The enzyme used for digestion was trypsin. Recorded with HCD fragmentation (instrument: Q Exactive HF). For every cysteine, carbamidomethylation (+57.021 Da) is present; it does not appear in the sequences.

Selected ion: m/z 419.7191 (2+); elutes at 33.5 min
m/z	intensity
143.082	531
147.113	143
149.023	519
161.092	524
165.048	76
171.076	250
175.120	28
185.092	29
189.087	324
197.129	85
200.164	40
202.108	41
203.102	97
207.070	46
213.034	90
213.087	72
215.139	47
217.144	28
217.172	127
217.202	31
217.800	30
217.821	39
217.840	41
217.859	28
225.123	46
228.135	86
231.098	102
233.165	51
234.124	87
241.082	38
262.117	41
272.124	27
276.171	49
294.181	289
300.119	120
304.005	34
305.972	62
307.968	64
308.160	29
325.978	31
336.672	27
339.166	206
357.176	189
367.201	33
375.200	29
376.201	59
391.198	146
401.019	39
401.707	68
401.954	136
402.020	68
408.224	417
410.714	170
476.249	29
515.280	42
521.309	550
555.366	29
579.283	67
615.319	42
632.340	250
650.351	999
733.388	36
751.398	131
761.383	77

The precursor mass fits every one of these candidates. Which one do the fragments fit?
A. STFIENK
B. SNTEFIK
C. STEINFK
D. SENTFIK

C
Ion matches (b and y): 5 for A, 3 for B, 8 for C and 3 for D.

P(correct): 99%
Peaks accounted for:
  650.351 y5
  521.309 y4
  161.092 a2
  408.224 y3
  189.087 b2
  294.181 y2
  632.340 y5-H2O
  171.076 b2-H2O
  339.166 internal EIN-H2O
  357.176 internal EIN
  410.714 p-H2O^2
  391.198 y3-NH3
  147.113 y1
  751.398 y6
  300.119 b3-H2O
  231.098 internal TE
  203.102 internal TE-CO
  234.124 internal NF-CO
  228.135 internal IN
  213.087 internal TE-H2O
  376.201 y6^2
  276.171 y2-H2O
  262.117 internal NF
  733.388 y6-H2O
  367.201 y6-H2O^2
  375.200 internal INF